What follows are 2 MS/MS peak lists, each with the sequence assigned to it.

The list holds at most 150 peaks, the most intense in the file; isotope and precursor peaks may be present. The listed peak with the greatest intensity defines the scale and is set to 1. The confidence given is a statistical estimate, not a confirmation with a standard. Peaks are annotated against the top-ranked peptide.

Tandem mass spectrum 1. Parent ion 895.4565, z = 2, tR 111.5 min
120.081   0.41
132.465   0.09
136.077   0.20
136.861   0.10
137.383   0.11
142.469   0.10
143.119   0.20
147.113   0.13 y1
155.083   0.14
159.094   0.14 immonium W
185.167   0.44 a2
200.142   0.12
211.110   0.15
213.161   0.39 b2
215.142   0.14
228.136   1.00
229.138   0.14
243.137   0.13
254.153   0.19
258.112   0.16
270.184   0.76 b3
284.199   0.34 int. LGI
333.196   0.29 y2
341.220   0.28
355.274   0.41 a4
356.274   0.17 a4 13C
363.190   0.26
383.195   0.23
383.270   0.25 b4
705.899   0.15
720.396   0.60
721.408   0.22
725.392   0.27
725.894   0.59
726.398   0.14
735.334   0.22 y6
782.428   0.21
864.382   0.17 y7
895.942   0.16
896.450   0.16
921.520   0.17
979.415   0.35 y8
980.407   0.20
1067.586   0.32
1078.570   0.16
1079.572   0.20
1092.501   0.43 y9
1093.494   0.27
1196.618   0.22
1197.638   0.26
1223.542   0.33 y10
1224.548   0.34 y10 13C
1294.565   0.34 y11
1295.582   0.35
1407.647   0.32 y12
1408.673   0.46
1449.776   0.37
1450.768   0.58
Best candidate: VLGILAMIDEGETDWK - 90%
Monoisotopic mass: 1788.8968 Da | Intensity explained: 36% | Bonds covered: 11 of 15 | Protein's organism: Homo sapiens | Neutral mass: 1788.898 Da | Residues whose order the peaks leave open: V1-L2, G11-D14

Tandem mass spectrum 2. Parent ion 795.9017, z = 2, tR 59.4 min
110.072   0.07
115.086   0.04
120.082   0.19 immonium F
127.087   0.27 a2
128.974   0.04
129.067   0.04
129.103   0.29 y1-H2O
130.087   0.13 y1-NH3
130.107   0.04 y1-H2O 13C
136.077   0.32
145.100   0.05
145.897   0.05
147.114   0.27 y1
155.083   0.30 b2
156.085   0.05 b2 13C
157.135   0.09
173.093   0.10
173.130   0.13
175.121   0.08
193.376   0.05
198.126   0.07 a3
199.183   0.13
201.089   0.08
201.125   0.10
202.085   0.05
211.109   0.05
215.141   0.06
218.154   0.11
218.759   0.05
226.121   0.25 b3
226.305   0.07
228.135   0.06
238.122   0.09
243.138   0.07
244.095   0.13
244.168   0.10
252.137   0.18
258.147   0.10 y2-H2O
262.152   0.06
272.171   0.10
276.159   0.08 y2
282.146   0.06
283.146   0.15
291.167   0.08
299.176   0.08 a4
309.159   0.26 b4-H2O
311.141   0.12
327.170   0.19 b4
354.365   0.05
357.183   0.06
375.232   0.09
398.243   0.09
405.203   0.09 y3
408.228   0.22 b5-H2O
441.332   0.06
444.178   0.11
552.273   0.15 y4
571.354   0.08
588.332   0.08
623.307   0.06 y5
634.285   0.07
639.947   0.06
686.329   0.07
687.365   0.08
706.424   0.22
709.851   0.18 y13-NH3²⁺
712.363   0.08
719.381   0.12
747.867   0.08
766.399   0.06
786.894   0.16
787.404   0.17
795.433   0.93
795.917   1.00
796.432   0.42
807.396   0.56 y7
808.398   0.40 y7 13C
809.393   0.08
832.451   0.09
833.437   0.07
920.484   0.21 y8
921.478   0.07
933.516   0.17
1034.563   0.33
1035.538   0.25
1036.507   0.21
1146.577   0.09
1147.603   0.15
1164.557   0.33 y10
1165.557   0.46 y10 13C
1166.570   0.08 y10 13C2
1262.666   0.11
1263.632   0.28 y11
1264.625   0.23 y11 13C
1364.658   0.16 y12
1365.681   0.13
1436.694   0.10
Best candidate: GPATVEDLPSAFEEK as its M+1 isotope - 90%
Monoisotopic mass: 1588.7621 Da | Intensity explained: 40% | Bonds covered: 11 of 14 | Neutral mass: 1589.789 Da (M+1 peak) | Residues whose order the peaks leave open: G1-P2, E6-D7, P9-S10

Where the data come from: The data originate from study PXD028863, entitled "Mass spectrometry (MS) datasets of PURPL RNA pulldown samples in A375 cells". Material from Homo sapiens was analysed. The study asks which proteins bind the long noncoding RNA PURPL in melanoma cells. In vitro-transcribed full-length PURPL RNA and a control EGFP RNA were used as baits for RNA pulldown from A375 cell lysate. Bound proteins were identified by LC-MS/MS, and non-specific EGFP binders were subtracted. The protease here was trypsin. Data were collected with HCD fragmentation on Orbitrap Fusion.